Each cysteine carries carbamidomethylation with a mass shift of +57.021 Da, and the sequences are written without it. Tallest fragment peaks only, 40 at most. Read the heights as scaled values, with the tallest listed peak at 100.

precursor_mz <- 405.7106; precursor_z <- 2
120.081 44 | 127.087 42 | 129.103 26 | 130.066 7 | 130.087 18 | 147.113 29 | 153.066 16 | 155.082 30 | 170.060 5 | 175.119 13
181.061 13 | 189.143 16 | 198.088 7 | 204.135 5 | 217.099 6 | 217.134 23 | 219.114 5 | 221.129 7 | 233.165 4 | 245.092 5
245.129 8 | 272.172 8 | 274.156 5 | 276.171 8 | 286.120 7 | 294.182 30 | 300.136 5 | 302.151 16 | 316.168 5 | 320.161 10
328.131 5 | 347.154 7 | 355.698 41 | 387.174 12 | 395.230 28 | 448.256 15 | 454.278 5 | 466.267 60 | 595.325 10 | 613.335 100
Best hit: [Carbamyl]-GPFATFK (confidence 99%)
Modified residues: carbamylation on the N-terminus
Mass error: -0.7 ppm
Bond coverage: 6 of 6
Protein match: WD repeat-containing protein 82 (WDR82, Q6UXN9)
Neutral mass: 809.407 Da
Order taken from the database: none
Fragment ions:
mz,ion
120.081,imm. F
129.103,y1-H2O+
130.087,y1-NH3+
147.113,y1+
198.088,b2+
217.134,internal PF-CO
219.114,internal FA
245.129,internal PF
276.171,y2-H2O+
294.182,y2+
302.151,internal FAT-H2O
316.168,internal PFA
320.161,internal FAT
355.698,y6++
395.230,y3+
448.256,y4-H2O+
466.267,y4+
595.325,y5-H2O+
613.335,y5+

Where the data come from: The sample was sourced from Homo sapiens. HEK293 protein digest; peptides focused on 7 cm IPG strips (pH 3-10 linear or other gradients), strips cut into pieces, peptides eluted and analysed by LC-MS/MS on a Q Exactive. Sample details: run type: fraction series; strain: HEK293; material: cells; dose: 250 µg peptide; fraction: 05. Protease for the digest: trypsin. MS/MS fragmentation: HCD.